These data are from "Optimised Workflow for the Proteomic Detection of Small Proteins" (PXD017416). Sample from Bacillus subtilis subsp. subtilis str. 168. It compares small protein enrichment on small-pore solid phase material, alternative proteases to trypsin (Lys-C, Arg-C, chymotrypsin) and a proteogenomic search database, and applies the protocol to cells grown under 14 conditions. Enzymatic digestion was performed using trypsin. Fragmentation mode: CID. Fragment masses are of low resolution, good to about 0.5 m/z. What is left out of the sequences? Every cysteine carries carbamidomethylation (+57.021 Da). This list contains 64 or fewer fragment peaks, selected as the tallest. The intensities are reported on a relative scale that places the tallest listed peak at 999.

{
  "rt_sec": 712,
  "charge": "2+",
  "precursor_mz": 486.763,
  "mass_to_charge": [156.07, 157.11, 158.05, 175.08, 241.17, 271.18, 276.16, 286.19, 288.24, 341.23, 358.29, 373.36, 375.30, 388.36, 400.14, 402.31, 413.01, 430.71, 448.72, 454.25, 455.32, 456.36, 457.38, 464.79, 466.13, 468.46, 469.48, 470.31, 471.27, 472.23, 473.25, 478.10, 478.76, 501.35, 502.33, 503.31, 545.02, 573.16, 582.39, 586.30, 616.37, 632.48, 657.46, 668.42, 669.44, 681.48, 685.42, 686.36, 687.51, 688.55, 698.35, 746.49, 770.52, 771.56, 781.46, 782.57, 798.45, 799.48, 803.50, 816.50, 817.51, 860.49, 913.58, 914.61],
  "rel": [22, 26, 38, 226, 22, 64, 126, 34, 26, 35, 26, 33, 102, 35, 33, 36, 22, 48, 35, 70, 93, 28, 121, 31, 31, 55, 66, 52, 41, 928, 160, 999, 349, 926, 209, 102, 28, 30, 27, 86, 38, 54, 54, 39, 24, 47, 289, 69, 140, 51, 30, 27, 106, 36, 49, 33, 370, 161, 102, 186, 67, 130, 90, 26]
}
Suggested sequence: READNVLR [very strong, 99%]
Mods: none | Molecular formula: C39H69N15O14 | Protein: Cell division protein FtsZ (ftsZ, P17865) | Species: Bacillus subtilis | Order not fixed by the main ion series: none
Fragment ions: 157.11: y1-H2O; 175.08: y1; 271.18: y2-NH3; 286.19: b2; 288.24: y2; 454.25: b4-H2O; 455.32: b4-NH3; 456.36: b4-NH3 isotope; 472.23: b4; 473.25: b4 isotope; 478.10: prec-H2O^2+; 501.35: y4; 502.33: y4 isotope; 586.30: b5; 616.37: y5; 668.42: b6-NH3; 685.42: b6; 686.36: b6 isotope; 687.51: y6; 688.55: y6 isotope; 781.46: b7-NH3; 798.45: b7; 816.50: y7; 817.51: y7 isotope